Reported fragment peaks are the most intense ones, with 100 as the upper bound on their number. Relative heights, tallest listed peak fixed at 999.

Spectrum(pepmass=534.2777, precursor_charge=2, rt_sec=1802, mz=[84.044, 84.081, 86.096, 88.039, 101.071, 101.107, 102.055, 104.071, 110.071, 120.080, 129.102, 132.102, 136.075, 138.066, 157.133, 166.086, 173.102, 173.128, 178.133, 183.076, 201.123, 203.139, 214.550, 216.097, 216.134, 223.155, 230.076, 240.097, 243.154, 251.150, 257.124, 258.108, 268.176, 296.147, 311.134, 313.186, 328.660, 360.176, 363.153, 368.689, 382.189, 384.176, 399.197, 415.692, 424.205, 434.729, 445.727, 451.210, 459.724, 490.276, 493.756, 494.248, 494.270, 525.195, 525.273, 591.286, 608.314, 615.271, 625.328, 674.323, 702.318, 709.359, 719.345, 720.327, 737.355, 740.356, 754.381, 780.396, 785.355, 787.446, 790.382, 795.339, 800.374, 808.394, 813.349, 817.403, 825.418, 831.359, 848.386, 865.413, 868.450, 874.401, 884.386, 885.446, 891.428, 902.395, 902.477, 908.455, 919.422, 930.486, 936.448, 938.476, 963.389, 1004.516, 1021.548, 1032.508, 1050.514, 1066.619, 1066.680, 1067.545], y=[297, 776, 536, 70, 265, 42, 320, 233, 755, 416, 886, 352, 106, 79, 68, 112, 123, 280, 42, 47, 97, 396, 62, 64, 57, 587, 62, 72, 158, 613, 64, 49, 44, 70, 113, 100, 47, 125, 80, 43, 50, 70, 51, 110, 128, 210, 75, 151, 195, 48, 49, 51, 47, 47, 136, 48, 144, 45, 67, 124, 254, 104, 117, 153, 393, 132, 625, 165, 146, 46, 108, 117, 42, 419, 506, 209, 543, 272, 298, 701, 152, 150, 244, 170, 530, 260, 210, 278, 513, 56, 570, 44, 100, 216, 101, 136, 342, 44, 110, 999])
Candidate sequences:
#1 HIKDNEQAL, probability 99%
PTMs: none | Formula: C45H74N14O16 | Mass error: +0.1 ppm | Bonds covered: 7 of 8 | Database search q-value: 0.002 | Taxon: Homo sapiens
Interpreted peaks:
132.10 y_1
203.14 y_2
817.40 y_7
930.49 y_8
251.15 b_2
494.27 b_4
608.31 b_5
737.36 b_6
865.41 b_7
936.45 b_8
313.19 y_3-H2O
800.37 y_7-NH3
591.29 b_5-NH3
296.15 b_5-NH3++
719.35 b_6-H2O
720.33 b_6-NH3
360.18 b_6-H2O++
848.39 b_7-NH3
424.21 b_7-H2O++
919.42 b_8-NH3
459.72 b_8-H2O++
223.16 a_2
709.36 a_6
908.46 a_8
525.27 parent-H2O++
1067.55 parent
84.04 immonium E-H2O
84.08 immonium K-NH3
86.10 immonium L/I
88.04 immonium D
101.07 immonium Q
101.11 immonium K
102.06 immonium E
110.07 immonium H

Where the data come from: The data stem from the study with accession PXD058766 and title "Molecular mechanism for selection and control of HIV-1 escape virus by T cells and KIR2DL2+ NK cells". Species in the dataset: Homo sapiens and Human immunodeficiency virus 1. Recorded for this sample: strain: CD4.221-C*12:02; material: B lymphoblastoid cells; treatment: HIV-1 NL4-3 infection; genotype: virus wild type; time: 3 days post infection; extract: HLA class I peptides (W6/32 immunoprecipitation); fraction: even fraction pool. Enzyme: none (no digestion step). MS instrument: Q Exactive HF.